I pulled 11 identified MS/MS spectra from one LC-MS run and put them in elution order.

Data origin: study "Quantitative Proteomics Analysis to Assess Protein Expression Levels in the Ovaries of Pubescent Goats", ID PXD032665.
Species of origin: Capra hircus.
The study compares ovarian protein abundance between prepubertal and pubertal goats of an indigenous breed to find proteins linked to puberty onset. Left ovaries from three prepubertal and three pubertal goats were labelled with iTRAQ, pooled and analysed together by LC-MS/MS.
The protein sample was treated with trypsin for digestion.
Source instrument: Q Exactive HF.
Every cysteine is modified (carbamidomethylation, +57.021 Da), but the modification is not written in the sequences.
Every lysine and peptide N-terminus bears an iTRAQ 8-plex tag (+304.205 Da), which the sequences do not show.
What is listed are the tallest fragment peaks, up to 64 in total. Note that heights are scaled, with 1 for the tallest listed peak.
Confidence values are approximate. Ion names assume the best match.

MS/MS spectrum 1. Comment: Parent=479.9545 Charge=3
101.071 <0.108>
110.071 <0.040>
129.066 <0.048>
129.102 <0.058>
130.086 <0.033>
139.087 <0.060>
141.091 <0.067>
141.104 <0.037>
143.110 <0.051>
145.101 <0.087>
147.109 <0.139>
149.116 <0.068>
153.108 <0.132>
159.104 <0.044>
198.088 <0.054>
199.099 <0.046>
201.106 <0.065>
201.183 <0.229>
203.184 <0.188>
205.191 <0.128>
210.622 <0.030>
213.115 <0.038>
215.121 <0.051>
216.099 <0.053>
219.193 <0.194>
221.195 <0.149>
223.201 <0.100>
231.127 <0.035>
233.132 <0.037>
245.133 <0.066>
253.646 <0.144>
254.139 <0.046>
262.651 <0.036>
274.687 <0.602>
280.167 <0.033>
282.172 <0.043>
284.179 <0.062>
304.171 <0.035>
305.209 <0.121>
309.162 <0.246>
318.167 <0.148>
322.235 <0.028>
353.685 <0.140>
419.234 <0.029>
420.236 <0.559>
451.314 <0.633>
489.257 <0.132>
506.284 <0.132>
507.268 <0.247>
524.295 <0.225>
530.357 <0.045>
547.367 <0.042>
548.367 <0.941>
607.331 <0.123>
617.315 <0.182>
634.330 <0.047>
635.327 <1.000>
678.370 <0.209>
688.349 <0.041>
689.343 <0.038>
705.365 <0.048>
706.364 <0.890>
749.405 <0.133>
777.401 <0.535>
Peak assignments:
y1 +K	451.31
y2 +P	548.37
y2^2	274.69
b1 +D	420.24
b2 +S	507.27
b3 +Q	635.33
b4 +A	706.36
b5 +A	777.40
y2-H2O	530.36
b2-H2O	489.26
b3-H2O	617.32
b4-H2O	688.35
b4-NH3	689.34
a3	607.33
a4	678.37
a5	749.41
int(SQ-H2O)	198.09
int(SQ)	216.10
imm(Q)	101.07
tag ion	305.21
Peptide matches: {"DSQAALPK": "99%"}
PTMs: only the fixed ones
Formula: C49[13C]14H108N16[15N]2O19
Share of listed intensity explained: 64%
Cleavages seen: 7 of 7

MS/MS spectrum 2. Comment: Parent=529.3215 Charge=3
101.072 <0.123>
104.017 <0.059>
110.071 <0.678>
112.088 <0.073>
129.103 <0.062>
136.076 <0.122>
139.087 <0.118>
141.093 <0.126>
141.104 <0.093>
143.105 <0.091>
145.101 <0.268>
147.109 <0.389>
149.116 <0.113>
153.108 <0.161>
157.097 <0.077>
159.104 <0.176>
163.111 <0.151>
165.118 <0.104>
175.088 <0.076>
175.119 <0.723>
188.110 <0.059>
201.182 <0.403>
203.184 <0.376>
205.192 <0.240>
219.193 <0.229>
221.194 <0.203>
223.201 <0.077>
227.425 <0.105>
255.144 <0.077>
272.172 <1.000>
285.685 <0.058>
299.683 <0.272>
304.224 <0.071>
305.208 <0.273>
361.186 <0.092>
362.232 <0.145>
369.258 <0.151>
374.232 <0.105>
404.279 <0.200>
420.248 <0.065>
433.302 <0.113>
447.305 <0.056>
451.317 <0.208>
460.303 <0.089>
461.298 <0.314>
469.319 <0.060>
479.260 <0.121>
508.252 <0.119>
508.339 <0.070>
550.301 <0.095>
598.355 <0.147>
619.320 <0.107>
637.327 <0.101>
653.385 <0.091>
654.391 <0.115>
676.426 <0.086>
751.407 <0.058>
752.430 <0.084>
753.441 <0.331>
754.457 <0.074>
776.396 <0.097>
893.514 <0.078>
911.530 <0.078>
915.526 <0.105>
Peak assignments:
y1 +K	451.32
y2 +G	508.34
y4 +PA	676.43
y5^2 +A	374.23
b1 +G	362.23
b2 +V	461.30
b3 +H	598.36
b3^2	299.68
b5^2 +IQ	420.25
b6-NH3	893.51
a2	433.30
imm(Q)	101.07
imm(H)	110.07
Peptide matches: {"GVHIQAPAGK": "98%"}
PTMs: only the fixed ones
Formula: C57[13C]14H120N20[15N]2O18
Share of listed intensity explained: 22%
Cleavages seen: 7 of 9

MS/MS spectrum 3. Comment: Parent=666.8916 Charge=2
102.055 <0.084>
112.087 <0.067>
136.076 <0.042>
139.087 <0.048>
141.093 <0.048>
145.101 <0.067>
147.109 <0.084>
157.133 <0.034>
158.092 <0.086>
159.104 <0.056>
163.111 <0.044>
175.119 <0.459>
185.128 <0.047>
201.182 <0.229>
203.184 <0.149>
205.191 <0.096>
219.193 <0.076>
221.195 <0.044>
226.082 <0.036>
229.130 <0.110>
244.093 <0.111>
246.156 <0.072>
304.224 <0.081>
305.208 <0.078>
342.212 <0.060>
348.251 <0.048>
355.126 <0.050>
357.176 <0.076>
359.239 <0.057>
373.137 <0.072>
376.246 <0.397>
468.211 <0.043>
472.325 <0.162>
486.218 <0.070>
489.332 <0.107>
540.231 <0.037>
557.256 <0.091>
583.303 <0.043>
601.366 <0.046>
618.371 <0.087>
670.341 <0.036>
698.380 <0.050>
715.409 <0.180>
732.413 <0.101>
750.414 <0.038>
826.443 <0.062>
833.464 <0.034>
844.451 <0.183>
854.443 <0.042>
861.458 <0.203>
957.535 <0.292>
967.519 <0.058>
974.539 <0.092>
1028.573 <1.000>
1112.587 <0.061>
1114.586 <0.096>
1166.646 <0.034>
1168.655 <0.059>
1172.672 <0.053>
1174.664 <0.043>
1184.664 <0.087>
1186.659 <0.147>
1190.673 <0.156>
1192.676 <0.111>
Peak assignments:
y1 +R	175.12
y2 +A	246.16
y3 +L	359.24
y4 +L	472.33
y5 +E	601.37
y6 +N	715.41
y7 +E	844.45
y8 +I	957.54
b1 +A	376.25
b2 +I	489.33
b3 +E	618.37
b4 +N	732.41
b5 +E	861.46
b6 +L	974.54
y1-NH3	158.09
y2-NH3	229.13
y3-NH3	342.21
y6-NH3	698.38
y7-H2O	826.44
a1	348.25
a5	833.46
int(LA-CO)	157.13
int(LA)	185.13
int(EN-H2O)	226.08
int(EN)	244.09
int(ENE-H2O)	355.13
int(IEN)	357.18
int(ENE)	373.14
int(IENE)	486.22
imm(E)	102.06
imm(R-NH3)	112.09
Peptide matches: {"AIENELLAR": "99%"}
PTMs: only the fixed ones
Formula: C51[13C]7H101N16[15N]O18
Share of listed intensity explained: 51%
Cleavages seen: 8 of 8

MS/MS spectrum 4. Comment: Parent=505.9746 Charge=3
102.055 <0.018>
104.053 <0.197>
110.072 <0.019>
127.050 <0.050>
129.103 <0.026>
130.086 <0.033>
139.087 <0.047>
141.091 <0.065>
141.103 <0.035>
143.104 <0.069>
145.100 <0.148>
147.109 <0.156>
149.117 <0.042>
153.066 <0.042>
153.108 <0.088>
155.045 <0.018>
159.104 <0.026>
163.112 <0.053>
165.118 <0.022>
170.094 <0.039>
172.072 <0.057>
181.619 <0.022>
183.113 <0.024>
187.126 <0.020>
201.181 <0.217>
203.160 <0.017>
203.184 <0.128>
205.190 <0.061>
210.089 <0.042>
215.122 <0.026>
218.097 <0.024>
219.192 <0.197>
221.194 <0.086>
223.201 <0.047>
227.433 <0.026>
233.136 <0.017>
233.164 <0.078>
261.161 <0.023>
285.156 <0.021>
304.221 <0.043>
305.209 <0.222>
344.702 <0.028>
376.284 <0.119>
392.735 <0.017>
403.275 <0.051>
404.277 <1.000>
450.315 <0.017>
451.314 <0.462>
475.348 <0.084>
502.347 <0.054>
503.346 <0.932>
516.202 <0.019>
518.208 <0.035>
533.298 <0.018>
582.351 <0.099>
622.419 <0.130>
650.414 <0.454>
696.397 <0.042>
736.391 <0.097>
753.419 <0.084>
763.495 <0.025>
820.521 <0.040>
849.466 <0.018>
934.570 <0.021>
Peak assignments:
y1 +K	451.31
y2 +M	582.35
y3 +N	696.40
y4 +G	753.42
b1 +V	404.28
b2 +V	503.35
b3 +F	650.41
b4 +L	763.50
b5 +G	820.52
b6 +N	934.57
y4-NH3	736.39
y5-NH3	849.47
a1	376.28
a2	475.35
a3	622.42
int(GN)	172.07
imm(M)	104.05
tag ion	305.21
Peptide matches: {"VVFLGNMK": "99%"}
PTMs: only the fixed ones
Formula: C56[13C]14H118N16[15N]2O16S
Share of listed intensity explained: 63%
Cleavages seen: 7 of 7

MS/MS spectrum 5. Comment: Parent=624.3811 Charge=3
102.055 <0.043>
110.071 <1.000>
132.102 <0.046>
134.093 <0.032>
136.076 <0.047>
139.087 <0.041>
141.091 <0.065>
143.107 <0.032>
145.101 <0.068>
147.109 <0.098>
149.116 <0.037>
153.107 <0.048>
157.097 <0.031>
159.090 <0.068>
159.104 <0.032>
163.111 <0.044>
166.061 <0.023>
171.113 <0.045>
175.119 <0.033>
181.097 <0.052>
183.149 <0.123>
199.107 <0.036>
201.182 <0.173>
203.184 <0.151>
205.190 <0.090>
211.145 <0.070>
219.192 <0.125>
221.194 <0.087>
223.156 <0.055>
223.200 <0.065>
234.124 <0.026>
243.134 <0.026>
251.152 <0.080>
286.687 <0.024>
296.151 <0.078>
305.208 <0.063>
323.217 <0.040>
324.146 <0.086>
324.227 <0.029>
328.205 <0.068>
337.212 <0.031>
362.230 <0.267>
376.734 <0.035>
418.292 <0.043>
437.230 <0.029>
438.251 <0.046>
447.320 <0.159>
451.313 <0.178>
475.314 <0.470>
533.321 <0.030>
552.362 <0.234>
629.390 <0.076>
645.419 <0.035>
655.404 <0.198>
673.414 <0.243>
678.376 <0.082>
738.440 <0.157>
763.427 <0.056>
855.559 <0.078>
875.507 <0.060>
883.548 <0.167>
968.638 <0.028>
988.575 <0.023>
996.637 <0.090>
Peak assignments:
y1 +K	451.31
y2 +T	552.36
y3 +W	738.44
y4 +H	875.51
y4^2	438.25
y5 +L	988.58
b1 +G	362.23
b2 +L	475.31
b4 +PT	673.41
b6 +PI	883.55
b7 +L	996.64
b4-H2O	655.40
a2	447.32
a4	645.42
a6	855.56
a7	968.64
int(PT-CO)	171.11
int(PT-H2O)	181.10
int(LP-CO)	183.15
int(PT)	199.11
int(LP)	211.15
int(PIL)	324.23
imm(H)	110.07
imm(W)	159.09
tag ion	305.21
Peptide matches: {"GLPTPILHWTK": "99%"}
PTMs: only the fixed ones
Formula: C75[13C]14H143N21[15N]2O20
Share of listed intensity explained: 63%
Cleavages seen: 8 of 10

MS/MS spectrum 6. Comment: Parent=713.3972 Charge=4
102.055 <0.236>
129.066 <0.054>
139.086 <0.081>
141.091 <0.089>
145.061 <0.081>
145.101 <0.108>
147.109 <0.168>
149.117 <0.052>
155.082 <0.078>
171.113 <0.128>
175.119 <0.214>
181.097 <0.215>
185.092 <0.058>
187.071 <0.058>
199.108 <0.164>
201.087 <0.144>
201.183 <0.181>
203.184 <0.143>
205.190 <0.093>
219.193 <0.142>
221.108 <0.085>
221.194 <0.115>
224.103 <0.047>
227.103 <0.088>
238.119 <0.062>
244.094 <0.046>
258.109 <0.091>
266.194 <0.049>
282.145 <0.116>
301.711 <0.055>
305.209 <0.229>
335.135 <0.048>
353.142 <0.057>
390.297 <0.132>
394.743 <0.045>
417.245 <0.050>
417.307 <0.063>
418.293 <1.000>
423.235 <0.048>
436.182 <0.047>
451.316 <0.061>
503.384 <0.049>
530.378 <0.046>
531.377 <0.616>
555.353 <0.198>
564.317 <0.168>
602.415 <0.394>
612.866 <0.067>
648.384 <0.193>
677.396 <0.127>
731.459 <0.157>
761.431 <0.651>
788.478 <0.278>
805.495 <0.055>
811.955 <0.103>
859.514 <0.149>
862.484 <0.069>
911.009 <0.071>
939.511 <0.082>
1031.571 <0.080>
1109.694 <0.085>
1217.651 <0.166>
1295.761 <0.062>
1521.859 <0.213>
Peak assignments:
y1 +R	175.12
y3 +LE	417.25
y4 +F	564.32
y5 +I	677.40
y6 +K	1109.69
y6^2	555.35
y7^2 +D	612.87
y8 +A	1295.76
y8^2	648.38
y10 +PE	1521.86
y10^2	761.43
y11^2 +T	811.96
y12^2 +T	862.48
y13^2 +P	911.01
y14^2 +G	939.51
b1 +I	418.29
b2 +I	531.38
b3 +A	602.42
b4 +E	731.46
b5 +G	788.48
b6 +A	859.51
a1	390.30
a2	503.38
int(GA)	129.07
int(GP)	155.08
int(PT-CO)	171.11
int(PT-H2O)	181.10
int(EG)	187.07
int(PT)	199.11
int(AE)	201.09
int(PE)	227.10
int(AEG)	258.11
imm(E)	102.06
tag ion	305.21
Peptide matches: {"IIAEGANGPTTPEADKIFLER": "99%"}
PTMs: only the fixed ones
Formula: C113[13C]14H208N32[15N]2O39
Share of listed intensity explained: 73%
Cleavages seen: 18 of 20

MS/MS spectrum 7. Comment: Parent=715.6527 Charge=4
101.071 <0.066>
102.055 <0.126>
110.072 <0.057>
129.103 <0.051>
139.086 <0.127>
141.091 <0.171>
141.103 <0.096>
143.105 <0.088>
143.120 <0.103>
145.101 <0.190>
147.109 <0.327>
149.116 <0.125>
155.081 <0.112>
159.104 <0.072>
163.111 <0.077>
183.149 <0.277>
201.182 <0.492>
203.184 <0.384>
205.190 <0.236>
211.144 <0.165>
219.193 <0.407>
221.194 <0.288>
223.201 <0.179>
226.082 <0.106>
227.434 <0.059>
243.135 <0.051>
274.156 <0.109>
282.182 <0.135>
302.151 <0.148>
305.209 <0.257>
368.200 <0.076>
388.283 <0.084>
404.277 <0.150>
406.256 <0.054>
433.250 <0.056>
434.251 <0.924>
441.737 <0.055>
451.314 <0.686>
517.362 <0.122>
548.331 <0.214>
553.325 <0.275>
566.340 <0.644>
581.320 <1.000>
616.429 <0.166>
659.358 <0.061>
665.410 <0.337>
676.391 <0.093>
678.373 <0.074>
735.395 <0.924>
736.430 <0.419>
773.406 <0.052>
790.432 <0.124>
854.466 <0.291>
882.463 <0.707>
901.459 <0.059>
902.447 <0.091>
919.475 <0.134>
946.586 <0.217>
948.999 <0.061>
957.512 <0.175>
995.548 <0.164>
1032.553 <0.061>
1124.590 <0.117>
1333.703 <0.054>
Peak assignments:
y1 +K	451.31
y2 +D	566.34
y3 +V	665.41
y6 +PLA	946.59
b1 +E	434.25
b2 +F	581.32
b3 +P	678.37
b4 +G	735.40
b5 +F	882.46
b6 +L	995.55
b7 +E	1124.59
b11^2	957.51
y2-H2O	548.33
b11-NH3^2	949.00
a1	406.26
a2	553.33
a5	854.47
int(PG)	155.08
int(PL-CO)	183.15
int(PL)	211.14
int(LE)	243.14
int(PLA)	282.18
int(FPG)	302.15
int(QKD)	676.39
int(NQKD)	790.43
imm(Q)	101.07
imm(E)	102.06
tag ion	305.21
Peptide matches: {"EFPGFLENQKDPLAVDK": "99%"}
PTMs: only the fixed ones
Formula: C110[13C]21H207N30[15N]3O37
Share of listed intensity explained: 61%
Cleavages seen: 11 of 16

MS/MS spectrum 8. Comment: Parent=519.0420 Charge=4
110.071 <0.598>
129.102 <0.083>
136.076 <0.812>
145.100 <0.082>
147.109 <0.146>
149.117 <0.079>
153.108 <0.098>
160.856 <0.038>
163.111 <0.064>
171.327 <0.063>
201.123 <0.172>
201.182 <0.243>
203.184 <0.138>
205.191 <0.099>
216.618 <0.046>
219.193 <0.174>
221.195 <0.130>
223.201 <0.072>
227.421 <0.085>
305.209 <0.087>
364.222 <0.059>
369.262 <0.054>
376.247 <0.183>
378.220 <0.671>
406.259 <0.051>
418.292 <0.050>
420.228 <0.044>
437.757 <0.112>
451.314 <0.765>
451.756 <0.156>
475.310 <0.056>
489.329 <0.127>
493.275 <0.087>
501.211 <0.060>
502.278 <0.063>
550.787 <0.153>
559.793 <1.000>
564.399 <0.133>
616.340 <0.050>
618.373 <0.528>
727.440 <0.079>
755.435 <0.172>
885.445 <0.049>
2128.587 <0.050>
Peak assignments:
y1 +K	451.31
y2 +I	564.40
b1 +A	376.25
b2 +L	489.33
b3 +E	618.37
b4 +H	755.44
b4^2	378.22
b5^2 +F	451.76
b6^2 +T	502.28
b7^2 +D	559.79
b8^2 +L	616.34
b6-H2O^2	493.28
b7-H2O^2	550.79
a4	727.44
imm(H)	110.07
imm(Y)	136.08
tag ion	305.21
Peptide matches: {"ALEHFTDLYDIK": "99%"}
PTMs: only the fixed ones
Formula: C82[13C]14H149N21[15N]2O27
Share of listed intensity explained: 70%
Cleavages seen: 10 of 11

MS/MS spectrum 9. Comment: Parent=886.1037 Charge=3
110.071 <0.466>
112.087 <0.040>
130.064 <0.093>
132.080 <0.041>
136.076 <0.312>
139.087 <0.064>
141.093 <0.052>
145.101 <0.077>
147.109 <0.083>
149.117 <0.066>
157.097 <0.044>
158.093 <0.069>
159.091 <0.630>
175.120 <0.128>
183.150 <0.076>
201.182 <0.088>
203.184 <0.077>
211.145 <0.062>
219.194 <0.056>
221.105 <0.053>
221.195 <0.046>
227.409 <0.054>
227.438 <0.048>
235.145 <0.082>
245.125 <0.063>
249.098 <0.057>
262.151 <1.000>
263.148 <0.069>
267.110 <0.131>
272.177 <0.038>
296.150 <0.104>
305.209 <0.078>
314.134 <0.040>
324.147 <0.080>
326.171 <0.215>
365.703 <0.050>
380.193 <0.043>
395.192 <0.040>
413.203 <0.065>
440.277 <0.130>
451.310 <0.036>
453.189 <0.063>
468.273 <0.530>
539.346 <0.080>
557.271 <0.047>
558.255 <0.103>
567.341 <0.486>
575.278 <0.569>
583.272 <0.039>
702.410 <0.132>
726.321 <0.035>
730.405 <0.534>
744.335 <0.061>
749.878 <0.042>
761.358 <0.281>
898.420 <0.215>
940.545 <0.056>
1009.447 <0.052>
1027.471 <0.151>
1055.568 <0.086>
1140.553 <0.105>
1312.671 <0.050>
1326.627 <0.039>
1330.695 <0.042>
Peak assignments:
y1 +R	175.12
y2 +S	262.15
y5 +PTD	575.28
y6 +W	761.36
y7 +H	898.42
y8 +E	1027.47
y9 +I	1140.55
y10 +W	1326.63
b1 +Y	468.27
b2 +V	567.34
b3 +Y	730.41
b5 +PL	940.55
b6 +D	1055.57
b9 +SST	1330.70
y1-NH3	158.09
y2-NH3	245.13
y5-H2O	557.27
y5-NH3	558.26
y6-NH3	744.34
y8-H2O	1009.45
b9-H2O	1312.67
a1	440.28
a2	539.35
a3	702.41
int(PL-CO)	183.15
int(PL)	211.15
int(EH-H2O)	249.10
int(EH)	267.11
int(HW-CO)	296.15
int(PTD)	314.13
int(HW)	324.15
int(PLD)	326.17
int(IEH)	380.19
int(PLDS)	413.20
int(EHW)	453.19
imm(H)	110.07
imm(R-NH3)	112.09
imm(Y)	136.08
imm(W)	159.09
Peptide matches: {"YVYPLDSSTWIEHWPTDSR": "99%"}
PTMs: only the fixed ones
Formula: C116[13C]7H174N29[15N]O36
Share of listed intensity explained: 84%
Cleavages seen: 13 of 18

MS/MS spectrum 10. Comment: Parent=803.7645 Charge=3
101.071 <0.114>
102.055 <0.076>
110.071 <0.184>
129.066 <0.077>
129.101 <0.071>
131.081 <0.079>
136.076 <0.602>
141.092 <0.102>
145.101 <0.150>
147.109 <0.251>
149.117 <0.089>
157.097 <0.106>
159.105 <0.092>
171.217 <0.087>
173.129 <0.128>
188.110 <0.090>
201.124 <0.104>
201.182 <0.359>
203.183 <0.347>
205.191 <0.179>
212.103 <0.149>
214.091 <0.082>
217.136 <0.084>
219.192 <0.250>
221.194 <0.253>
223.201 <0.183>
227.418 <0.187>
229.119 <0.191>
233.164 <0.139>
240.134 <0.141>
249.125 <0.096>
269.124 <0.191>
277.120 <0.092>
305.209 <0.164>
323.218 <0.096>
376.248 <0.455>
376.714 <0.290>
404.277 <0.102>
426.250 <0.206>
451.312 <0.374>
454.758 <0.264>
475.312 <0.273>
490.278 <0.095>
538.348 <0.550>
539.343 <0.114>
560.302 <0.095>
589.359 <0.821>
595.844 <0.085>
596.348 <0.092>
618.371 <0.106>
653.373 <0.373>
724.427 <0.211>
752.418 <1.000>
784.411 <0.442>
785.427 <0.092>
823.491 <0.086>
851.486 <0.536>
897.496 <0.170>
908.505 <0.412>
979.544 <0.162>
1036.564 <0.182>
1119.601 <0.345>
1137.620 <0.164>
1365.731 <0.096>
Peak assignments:
y1 +K	451.31
y2 +S	538.35
y3 +D	653.37
y4 +M	784.41
y5 +I	897.50
b1 +A	376.25
b2 +V	475.31
b3 +N	589.36
b4 +Y	752.42
b5 +V	851.49
b6 +G	908.51
b7 +A	979.54
b8 +G	1036.56
b9 +T	1137.62
b11 +VE	1365.73
b9-H2O	1119.60
a4	724.43
a5	823.49
int(GA-CO)	101.07
int(GA)	129.07
int(VG-CO)	129.10
int(VG)	157.10
imm(E)	102.06
imm(Y)	136.08
tag ion	305.21
Peptide matches: {"AVNYVGAGTVEFIMDSK": "99%"}
PTMs: only the fixed ones
Formula: C94[13C]14H173N25[15N]2O32S
Share of listed intensity explained: 57%
Cleavages seen: 15 of 16

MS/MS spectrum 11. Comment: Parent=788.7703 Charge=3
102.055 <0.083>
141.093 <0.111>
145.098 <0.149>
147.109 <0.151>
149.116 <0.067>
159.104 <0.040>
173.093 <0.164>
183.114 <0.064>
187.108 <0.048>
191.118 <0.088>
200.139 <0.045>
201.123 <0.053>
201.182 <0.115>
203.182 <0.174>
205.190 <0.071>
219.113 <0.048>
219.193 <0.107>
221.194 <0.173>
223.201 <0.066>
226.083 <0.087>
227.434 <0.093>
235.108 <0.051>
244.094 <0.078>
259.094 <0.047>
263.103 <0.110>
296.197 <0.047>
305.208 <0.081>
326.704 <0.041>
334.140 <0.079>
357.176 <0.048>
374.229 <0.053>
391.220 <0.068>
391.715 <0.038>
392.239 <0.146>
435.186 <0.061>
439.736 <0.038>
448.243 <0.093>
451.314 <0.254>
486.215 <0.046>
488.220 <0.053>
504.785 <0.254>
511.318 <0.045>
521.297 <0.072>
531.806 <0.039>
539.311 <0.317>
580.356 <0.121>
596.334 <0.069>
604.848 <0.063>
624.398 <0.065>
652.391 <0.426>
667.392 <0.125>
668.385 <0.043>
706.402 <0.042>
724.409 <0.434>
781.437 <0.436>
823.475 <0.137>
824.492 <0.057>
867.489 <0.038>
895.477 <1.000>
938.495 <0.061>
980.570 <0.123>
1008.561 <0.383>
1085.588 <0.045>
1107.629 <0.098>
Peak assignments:
y1 +K	451.31
y2 +E	580.36
y3 +S	667.39
y4 +G	724.41
y5 +V	823.48
y6 +D	938.50
y7 +F	1085.59
b1 +S	392.24
b2 +F	539.31
b3 +L	652.39
b4 +E	781.44
b5 +N	895.48
b6 +L	1008.56
b7 +V	1107.63
y4-H2O	706.40
b2-H2O	521.30
a2	511.32
a3	624.40
a6	980.57
int(TA)	173.09
int(VT-H2O)	183.11
int(AF-CO)	191.12
int(VT)	201.12
int(AF)	219.11
int(FD-CO)	235.11
int(EN)	244.09
int(FD)	263.10
int(AFD)	334.14
int(LEN)	357.18
int(TAFD)	435.19
imm(E)	102.06
Peptide matches: {"SFLENLVTAFDVGSEK": "99%"}
PTMs: only the fixed ones
Formula: C93[13C]14H170N24[15N]2O33
Share of listed intensity explained: 66%
Cleavages seen: 14 of 15
Protein's organism: Capra hircus